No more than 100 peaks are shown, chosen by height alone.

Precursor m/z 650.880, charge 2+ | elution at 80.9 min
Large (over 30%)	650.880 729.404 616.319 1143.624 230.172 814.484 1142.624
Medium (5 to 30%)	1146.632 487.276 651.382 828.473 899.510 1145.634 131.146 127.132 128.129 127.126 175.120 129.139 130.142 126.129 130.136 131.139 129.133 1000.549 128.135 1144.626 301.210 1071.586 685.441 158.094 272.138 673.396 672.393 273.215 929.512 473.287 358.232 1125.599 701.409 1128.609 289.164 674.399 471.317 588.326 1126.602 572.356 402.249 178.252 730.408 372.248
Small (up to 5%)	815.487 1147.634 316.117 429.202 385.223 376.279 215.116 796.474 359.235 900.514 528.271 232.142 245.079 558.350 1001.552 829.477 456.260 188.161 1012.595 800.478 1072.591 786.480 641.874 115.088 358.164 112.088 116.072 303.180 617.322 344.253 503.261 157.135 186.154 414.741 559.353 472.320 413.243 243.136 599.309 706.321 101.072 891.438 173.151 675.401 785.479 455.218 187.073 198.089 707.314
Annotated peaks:
| m/z | ion |
|---|---|
| 175.120 | y_1 |
| 232.142 | y_2 |
| 289.164 | y_3 |
| 402.249 | y_4 |
| 473.287 | y_5 |
| 572.356 | y_6 |
| 685.441 | y_7 |
| 814.484 | y_8 |
| 929.512 | y_9 |
| 1000.549 | y_10 |
| 301.210 | b_1 |
| 372.248 | b_2 |
| 487.276 | b_3 |
| 616.319 | b_4 |
| 729.404 | b_5 |
| 828.473 | b_6 |
| 899.510 | b_7 |
| 1012.595 | b_8 |
| 158.094 | y_1-NH3 |
| 215.116 | y_2-NH3 |
| 272.138 | y_3-NH3 |
| 385.223 | y_4-NH3 |
| 456.260 | y_5-NH3 |
| 796.474 | y_8-H2O |
| 273.215 | a_1 |
| 344.253 | a_2 |
| 588.326 | a_4 |
| 701.409 | a_5 |
| 800.478 | a_6 |
| 641.874 | parent-H2O++ |
| 650.880 | parent++ |
| 187.073 | int. AD |
| 243.136 | int. EL |
| 245.079 | int. DE |
| 316.117 | int. ADE |
| 358.164 | int. DEL |
| 413.243 | int. ELVA |
| 429.202 | int. ADEL |
| 112.088 | imm. R-NH3 |
| 230.172 | intact tag |
| 126.129 | reporter ion |
| 127.126 | reporter ion |
| 127.132 | reporter ion |
| 128.129 | reporter ion |
| 128.135 | reporter ion |
| 129.133 | reporter ion |
| 129.139 | reporter ion |
| 130.136 | reporter ion |
| 130.142 | reporter ion |
| 131.139 | reporter ion |
| 131.146 | reporter ion |
| 617.322 | b_4 M+1 |
| 651.382 | parent++ M+1 |
| 730.408 | b_5 M+1 |
| 815.487 | y_8 M+1 |
| 829.477 | b_6 M+1 |
| 900.514 | b_7 M+1 |
| 1001.552 | y_10 M+1 |
Peptide: [+229.1629]-AADELVAIGGR
Posterior probability: 99%
Modified residues: a TMT 6/10/11-plex tag on the N-terminus
Cleavages seen: 10 of 10
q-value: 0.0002
From protein: RQC domain-containing protein (Dhaf_3918, B8FSE5)
Residues: 31-41
Species: Desulfitobacterium hafniense
Order not shown by the fragments: none
Probable second peptide in the scan: [+229.1629]-QISNLQQSISDAEQR, charge 3, m/z 649.35; its peaks: y_2 303.180, b_2 471.317, y_4 503.261, b_3 558.350, b_4 672.393, b_5 785.479

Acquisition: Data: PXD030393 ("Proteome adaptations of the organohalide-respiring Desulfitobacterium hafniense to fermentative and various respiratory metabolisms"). Sample source (organism): Desulfitobacterium hafniense DCB-2. Sample conditions: strain: DCB-2; material: cells; extract: OFF-Gel peptide fraction; fraction: 01. Protease: trypsin. Instrument: Orbitrap Fusion Lumos (fragmentation by HCD).